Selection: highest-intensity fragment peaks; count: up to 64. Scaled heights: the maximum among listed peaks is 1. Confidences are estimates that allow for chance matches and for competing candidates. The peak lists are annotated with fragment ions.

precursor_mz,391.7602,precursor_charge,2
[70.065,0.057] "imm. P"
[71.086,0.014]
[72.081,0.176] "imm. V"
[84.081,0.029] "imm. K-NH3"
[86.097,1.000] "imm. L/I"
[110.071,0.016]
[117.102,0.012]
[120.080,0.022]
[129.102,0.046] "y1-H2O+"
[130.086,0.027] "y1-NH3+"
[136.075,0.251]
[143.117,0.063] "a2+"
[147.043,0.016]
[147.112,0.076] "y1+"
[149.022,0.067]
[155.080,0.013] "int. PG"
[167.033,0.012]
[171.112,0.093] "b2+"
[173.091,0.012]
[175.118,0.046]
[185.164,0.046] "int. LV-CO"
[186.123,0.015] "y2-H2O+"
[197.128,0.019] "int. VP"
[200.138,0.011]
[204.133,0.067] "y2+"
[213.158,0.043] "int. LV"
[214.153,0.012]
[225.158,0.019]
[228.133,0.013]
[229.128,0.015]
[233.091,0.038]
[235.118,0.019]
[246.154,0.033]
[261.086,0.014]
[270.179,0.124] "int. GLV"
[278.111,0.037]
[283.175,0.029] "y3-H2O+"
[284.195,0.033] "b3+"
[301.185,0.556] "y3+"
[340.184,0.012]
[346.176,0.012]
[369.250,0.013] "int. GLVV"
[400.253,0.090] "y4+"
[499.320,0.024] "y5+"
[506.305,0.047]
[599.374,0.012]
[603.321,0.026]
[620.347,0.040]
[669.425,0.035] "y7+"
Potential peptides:
* LGLVVPGK, probability 99%
Mods: none
Molecular formula: C37H67N9O9
Theoretical neutral mass: 781.5062 Da
Matched intensity: 76%
Bond coverage: 7 of 7
From protein: Uncharacterized protein (PTTT1_LOCUS42675, A0A8J9X6Z0)
Residues: 131-138
Species: Phaeodactylum tricornutum
Observed mass: 781.506 Da

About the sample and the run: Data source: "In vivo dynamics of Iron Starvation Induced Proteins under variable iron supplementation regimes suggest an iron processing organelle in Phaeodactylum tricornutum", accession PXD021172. Sample: Phaeodactylum tricornutum. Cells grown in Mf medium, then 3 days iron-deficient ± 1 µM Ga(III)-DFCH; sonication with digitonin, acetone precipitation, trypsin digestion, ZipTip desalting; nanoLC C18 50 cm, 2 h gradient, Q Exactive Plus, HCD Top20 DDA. The sample: material: cells. Protease used: trypsin. What were the spectra measured on? Q Exactive Plus.